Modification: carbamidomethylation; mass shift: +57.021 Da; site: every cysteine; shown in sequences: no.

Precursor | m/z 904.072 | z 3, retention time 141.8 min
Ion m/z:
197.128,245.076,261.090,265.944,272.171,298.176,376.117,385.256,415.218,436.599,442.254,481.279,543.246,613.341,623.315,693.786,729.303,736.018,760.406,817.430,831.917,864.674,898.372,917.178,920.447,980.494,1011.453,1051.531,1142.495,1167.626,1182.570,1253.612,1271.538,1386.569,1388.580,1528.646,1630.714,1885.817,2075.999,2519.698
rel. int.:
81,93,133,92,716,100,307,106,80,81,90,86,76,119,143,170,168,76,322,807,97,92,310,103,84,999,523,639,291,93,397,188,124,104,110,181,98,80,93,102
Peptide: SDVIHACDIMEDAAMAYGFNNIPR
Reliability: 99%
PTMs: only the fixed ones; Elemental formula: C115H176N32O38S3; Theoretical neutral mass: 2709.1985 Da; Intensity explained: 81%; Protein match: Elongation factor 1-beta (FARSB, A0A671XBF5); Order not shown by the fragments: S1-I4, H5-A6, C7-D8, P23-R24
Peaks accounted for:
internal ED 245.076
internal ME 261.090
y2 272.171
internal MED 376.117
y3 385.256
b4 415.218
y5 613.341
b6 623.315
b12++ 693.786
b13++ 729.303
y6 760.406
y7 817.430
b8 898.372
y8 980.494
b9 1011.453
y9 1051.531
b10 1142.495
y10 1182.570
y11 1253.612
b11 1271.538
b12 1386.569
b14 1528.646

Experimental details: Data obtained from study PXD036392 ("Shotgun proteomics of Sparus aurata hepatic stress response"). Source organism: Sparus aurata. Experimental condition: material: liver; trial: net handling; time: 45 days. The protease here was trypsin. Acquisition was done on Q Exactive.